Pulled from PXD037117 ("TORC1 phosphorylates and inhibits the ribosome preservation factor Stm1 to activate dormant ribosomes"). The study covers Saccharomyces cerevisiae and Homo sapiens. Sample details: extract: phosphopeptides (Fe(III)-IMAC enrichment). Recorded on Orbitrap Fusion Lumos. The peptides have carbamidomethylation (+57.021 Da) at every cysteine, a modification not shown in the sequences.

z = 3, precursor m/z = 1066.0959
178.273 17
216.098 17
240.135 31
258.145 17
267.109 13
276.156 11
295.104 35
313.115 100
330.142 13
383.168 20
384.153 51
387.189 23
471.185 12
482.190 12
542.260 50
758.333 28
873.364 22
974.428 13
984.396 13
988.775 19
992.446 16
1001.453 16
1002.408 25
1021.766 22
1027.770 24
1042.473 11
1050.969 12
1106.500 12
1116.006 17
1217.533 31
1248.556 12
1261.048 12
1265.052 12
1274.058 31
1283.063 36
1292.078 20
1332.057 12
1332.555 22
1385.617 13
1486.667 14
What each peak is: no ion series assigned
Interpretation: no reliable match